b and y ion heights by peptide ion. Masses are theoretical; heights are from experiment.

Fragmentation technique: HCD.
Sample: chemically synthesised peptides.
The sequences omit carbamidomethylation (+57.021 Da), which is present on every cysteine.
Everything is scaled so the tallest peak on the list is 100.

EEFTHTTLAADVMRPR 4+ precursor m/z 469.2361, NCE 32
844.446 = 1 y7, 808.422 = 1 y14++
773.409 = 15 y6, 734.888 = 2 y13++
684.364 = 26 y12++, 658.382 = 3 y5
644.267 = 2 b5, 615.835 = 70 y11++
565.311 = 29 y10++, 559.313 = 3 y4
514.787 = 27 y9++, 490.261 = 15 y13+++
458.245 = 94 y8++, 456.579 = 20 y12+++
428.273 = 2 y3, 422.727 = 10 y7++
387.208 = 36 y6++, 377.210 = 4 y10+++
329.694 = 26 y5++, 282.153 = 2 y7+++
272.172 = 12 y2, 259.092 = 10 b2
214.640 = 4 y3++, 187.109 = 1 y4+++
175.119 = 100 y1

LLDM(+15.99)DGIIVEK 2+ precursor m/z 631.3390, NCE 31
1148.587 = 18 y10, 1115.565 = 1 b10
1035.503 = 100 y9, 986.523 = 4 b9
920.476 = 31 y8, 887.454 = 7 b8
773.440 = 53 y7, 661.286 = 36 b6
658.413 = 43 y6, 604.265 = 7 b5
601.392 = 5 y5, 574.797 = 14 y10++
518.255 = 14 y9++, 489.238 = 5 b4
488.308 = 55 y4, 460.742 = 17 y8++
375.224 = 67 y3, 342.202 = 41 b3
276.155 = 49 y2, 227.175 = 70 b2
147.113 = 51 y1

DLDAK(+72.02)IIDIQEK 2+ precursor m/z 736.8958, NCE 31
1357.757 = 1 y11, 1326.679 = 2 b11
1244.673 = 23 y10, 1129.646 = 16 y9
1058.609 = 37 y8, 858.493 = 100 y7
841.467 = 2 b7, 745.409 = 69 y6
632.325 = 33 y5, 615.298 = 28 b5
517.298 = 33 y4, 415.182 = 18 b4
404.214 = 13 y3, 373.208 = 9 y6++
344.145 = 56 b3, 276.155 = 17 y2
229.118 = 43 b2, 147.113 = 47 y1

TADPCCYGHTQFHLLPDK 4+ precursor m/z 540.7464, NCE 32
1292.675 = 1 y11, 1235.653 = 1 y10
1098.594 = 3 y9, 936.930 = 9 y15++
888.403 = 17 y14++, 869.488 = 6 y7
808.388 = 21 y13++, 728.373 = 10 y12++
722.420 = 9 y6, 719.779 = 1 b12++
663.298 = 11 y16+++, 646.841 = 14 y11++
624.956 = 58 y15+++, 618.330 = 3 y10++
592.605 = 27 y14+++, 585.361 = 14 y5
582.216 = 1 b10++, 549.801 = 4 y9++
539.261 = 2 y13+++, 531.692 = 2 b9++
499.277 = 3 y8++, 472.277 = 25 y4
359.193 = 100 y3, 288.119 = 21 b3
262.140 = 21 y2, 173.092 = 97 b2
147.113 = 69 y1

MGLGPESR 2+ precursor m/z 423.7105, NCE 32
715.373 = 83 y7, 672.302 = 1 b7
658.352 = 22 y6, 585.270 = 1 b6
545.268 = 100 y5, 488.246 = 33 y4
391.194 = 2 y3, 359.175 = 5 b4
358.190 = 1 y7++, 329.680 = 6 y6++
302.153 = 10 b3, 273.138 = 6 y5++
262.151 = 19 y2, 244.627 = 23 y4++
189.069 = 42 b2, 175.119 = 15 y1

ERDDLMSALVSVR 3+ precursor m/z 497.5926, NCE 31
1031.483 = 8 b9, 918.399 = 16 b8
862.482 = 3 y8, 847.361 = 5 b7
760.329 = 12 b6, 731.441 = 22 y7
681.364 = 11 y12++, 644.409 = 12 y6
629.289 = 18 b5, 609.295 = 11 b11++
573.372 = 16 y5, 565.779 = 8 b10++
516.245 = 6 b9++, 516.205 = 10 b4
460.288 = 66 y4, 431.744 = 2 y8++
361.219 = 33 y3, 287.190 = 8 y5++
274.187 = 8 y2, 258.606 = 4 b4++
230.648 = 2 y4++, 175.119 = 100 y1

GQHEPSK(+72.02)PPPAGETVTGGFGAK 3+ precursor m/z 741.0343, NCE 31
1485.697 = 1 b14, 1385.706 = 1 y15
1384.649 = 1 b13, 1288.653 = 32 y14
1255.607 = 3 b12, 1191.600 = 47 y13
1094.548 = 18 y12, 1023.511 = 41 y11
1018.508 = 1 y20++, 966.489 = 6 y10
933.442 = 16 b8, 885.457 = 1 y18++
836.390 = 74 b7, 793.415 = 6 y16++
743.352 = 1 b14++, 736.399 = 20 y8
693.357 = 100 y15++, 692.828 = 2 b13++
644.830 = 93 y14++, 637.330 = 42 y7
599.796 = 8 b11++, 596.304 = 10 y13++
564.278 = 7 b10++, 549.242 = 21 b5
536.283 = 12 y6, 515.751 = 15 b9++
512.259 = 1 y11++, 479.261 = 5 y5
467.225 = 16 b8++, 452.189 = 65 b4
422.240 = 8 y4, 419.227 = 2 y9++
418.698 = 17 b7++, 368.703 = 2 y8++
323.146 = 12 b3, 275.171 = 3 y3
275.124 = 1 b5++, 240.134 = 1 y5++
218.150 = 5 y2, 186.087 = 1 b2
147.113 = 19 y1